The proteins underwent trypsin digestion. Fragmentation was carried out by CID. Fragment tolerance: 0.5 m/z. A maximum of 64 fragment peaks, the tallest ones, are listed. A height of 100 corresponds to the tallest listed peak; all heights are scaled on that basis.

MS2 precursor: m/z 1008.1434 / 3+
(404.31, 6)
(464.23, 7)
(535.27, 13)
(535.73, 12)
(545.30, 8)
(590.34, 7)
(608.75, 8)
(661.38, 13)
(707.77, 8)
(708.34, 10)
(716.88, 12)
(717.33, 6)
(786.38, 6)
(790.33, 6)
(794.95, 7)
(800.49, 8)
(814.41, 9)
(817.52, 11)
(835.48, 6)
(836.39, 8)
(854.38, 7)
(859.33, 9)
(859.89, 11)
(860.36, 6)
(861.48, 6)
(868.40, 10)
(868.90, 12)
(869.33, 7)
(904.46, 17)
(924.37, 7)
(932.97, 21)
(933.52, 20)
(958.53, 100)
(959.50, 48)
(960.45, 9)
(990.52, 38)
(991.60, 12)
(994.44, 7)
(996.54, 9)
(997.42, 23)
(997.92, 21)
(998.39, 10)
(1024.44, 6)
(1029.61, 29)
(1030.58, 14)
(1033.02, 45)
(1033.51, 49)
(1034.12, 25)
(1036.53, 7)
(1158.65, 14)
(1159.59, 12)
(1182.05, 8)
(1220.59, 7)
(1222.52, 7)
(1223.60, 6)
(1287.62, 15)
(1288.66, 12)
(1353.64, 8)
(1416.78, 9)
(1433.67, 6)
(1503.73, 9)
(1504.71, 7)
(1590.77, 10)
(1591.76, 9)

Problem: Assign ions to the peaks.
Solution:
590.34 y(6)
661.38 y(7)
790.33 y(8)
958.53 y(10)
1029.61 y(11)
1158.65 y(12)
1287.62 y(13)
1416.78 y(14)
1503.73 y(15)
1590.77 y(16)
836.39 y(24)^3+
404.31 b(1)
817.52 b(5)
535.27 b(7)^2+
716.88 b(10)^2+
868.90 b(13)^2+
932.97 b(14)^2+
997.42 b(15)^2+
1033.02 b(16)^2+
800.49 b(5)-NH3
959.50 y(10) M+1
1030.58 y(11) M+1
1159.59 y(12) M+1
1288.66 y(13) M+1
1504.71 y(15) M+1
1591.76 y(16) M+1

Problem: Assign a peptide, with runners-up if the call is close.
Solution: [TMTpro]-VIGQDHDFSESSEEEAPAEASSGALR
Confidence: high

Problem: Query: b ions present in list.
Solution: b1, b5, b7, b10, b13, b14, b15 and b16.

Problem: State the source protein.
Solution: Nuclear autoantigen Sp-100 (SP100, P23497), residues 399 to 424.